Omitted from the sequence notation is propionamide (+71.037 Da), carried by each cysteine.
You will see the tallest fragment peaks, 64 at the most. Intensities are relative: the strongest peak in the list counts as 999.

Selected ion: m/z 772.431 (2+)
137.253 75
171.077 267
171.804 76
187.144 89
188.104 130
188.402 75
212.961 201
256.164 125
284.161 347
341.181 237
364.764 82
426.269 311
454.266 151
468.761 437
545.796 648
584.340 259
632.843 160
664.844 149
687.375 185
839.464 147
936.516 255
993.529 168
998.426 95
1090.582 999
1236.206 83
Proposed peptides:
1. GIP[+15.9949]GLPGPPGTPGPSVK: 75%
2. something else: 25%
Measured neutral mass: 1542.847 Da
Fragment matches:
137.253 75 none
171.077 267 int(P[+15.9949]G)
171.804 76 none
187.144 89 none
188.104 130 none
188.402 75 none
212.961 201 none
256.164 125 a3
284.161 347 b3
341.181 237 b4
364.764 82 none
426.269 311 a5
454.266 151 b5
468.761 437 y10^2+
545.796 648 y12^2+
584.340 259 y6
632.843 160 none
664.844 149 none
687.375 185 y15^2+
839.464 147 y9
936.516 255 y10
993.529 168 y11
998.426 95 none
1090.582 999 y12
1236.206 83 none

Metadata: Sample from Bos taurus. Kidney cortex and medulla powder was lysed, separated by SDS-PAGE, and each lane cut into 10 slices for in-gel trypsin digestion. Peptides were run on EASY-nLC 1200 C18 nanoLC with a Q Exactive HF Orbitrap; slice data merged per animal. Conditions of this sample: strain: German Holstein; material: kidney cortex and medulla; medium: total mixed ration, 15% crude protein. Protein cleavage by trypsin. Source instrument: Q Exactive HF.